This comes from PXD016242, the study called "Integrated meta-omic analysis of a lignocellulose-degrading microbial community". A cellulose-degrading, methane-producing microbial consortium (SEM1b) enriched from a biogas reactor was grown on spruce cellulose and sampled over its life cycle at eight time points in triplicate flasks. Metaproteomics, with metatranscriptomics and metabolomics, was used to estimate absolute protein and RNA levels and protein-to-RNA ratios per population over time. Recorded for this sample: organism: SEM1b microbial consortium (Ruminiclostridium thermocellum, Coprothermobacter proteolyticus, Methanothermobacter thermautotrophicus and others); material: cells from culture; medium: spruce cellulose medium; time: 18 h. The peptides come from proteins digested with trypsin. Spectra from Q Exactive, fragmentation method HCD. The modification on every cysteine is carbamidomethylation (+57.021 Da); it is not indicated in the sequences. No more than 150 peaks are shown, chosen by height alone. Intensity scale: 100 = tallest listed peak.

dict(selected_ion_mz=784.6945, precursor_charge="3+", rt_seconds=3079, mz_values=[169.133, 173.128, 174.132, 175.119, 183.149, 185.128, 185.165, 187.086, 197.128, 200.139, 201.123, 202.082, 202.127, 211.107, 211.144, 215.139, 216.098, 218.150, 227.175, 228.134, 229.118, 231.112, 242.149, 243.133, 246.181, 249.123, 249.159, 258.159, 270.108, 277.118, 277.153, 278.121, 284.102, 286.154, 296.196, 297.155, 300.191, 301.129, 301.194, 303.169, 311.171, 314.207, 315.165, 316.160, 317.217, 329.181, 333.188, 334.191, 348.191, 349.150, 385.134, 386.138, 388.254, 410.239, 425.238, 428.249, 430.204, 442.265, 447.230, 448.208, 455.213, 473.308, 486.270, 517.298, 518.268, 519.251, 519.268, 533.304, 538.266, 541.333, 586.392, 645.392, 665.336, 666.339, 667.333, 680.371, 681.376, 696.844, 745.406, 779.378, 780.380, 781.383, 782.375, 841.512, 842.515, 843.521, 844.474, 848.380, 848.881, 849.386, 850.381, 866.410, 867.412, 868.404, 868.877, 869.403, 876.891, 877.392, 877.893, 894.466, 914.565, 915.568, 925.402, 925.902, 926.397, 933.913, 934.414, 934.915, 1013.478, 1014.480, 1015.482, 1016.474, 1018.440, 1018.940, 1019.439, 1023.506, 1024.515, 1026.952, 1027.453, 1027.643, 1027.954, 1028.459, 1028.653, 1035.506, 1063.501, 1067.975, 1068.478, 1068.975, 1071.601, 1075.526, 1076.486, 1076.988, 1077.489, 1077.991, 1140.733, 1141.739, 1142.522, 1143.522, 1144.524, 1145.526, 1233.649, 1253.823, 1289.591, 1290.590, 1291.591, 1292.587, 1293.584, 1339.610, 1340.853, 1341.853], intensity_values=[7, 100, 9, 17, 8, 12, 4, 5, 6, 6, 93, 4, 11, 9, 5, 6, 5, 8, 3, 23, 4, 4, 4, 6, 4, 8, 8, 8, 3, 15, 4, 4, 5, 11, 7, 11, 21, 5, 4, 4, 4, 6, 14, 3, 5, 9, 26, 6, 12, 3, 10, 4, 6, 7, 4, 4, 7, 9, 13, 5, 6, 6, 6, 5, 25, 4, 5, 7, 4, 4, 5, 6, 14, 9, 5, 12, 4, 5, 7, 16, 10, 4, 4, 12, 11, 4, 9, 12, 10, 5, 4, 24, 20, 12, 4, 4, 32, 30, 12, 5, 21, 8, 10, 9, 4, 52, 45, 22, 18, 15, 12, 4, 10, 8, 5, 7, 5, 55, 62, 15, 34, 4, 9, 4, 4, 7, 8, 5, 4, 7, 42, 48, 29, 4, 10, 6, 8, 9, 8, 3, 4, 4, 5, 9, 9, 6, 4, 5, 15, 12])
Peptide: no confident match
Observed mass: 2351.062 Da